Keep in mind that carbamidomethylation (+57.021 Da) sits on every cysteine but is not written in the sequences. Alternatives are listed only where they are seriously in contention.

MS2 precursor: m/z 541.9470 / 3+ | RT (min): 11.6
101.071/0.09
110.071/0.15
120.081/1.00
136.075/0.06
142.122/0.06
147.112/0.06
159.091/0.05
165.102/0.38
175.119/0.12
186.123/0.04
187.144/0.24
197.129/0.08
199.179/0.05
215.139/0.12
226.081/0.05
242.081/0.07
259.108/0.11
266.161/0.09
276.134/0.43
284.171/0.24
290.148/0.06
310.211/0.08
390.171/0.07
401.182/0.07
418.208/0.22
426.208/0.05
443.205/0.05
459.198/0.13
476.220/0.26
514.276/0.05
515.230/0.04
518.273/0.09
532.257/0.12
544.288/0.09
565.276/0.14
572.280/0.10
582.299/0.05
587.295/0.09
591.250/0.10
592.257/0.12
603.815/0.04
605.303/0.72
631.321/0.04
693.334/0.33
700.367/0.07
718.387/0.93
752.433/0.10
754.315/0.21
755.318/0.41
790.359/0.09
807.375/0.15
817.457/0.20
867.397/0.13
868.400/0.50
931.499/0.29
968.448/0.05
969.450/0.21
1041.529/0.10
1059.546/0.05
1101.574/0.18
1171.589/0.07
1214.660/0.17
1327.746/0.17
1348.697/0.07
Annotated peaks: 147.112 y1 +K, 284.171 y2 +H, 518.273 y4 +SF, 605.303 y5 +S, 718.387 y6 +I, 817.457 y7 +V, 931.499 y8 +N, 1059.546 y9 +Q, 603.815 y10(2+) +F, 1348.697 y12 +AA, 276.134 b2 +FQ, 418.208 b4 +AA, 565.276 b5 +F, 693.334 b6 +Q, 807.375 b7 +N, 266.161 y2-H2O, 587.295 y5-H2O, 259.108 b2-NH3, 401.182 b4-NH3, 290.148 internal AAF, 459.198 internal SSFH, 101.071 immonium Q, 110.071 immonium H, 120.081 immonium F
First choice: FQAAFQNVISSFHK
Reliability: 99%
Competing matches: none found
Modified residues: none | Intensity explained: 53% | Measured neutral mass: 1622.819 Da | Order not fixed by the main ion series: F1-Q2, S11-F12

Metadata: Conditions of this sample: material: cells. The peptides come from proteins digested with trypsin. Recorded on Orbitrap Fusion Lumos.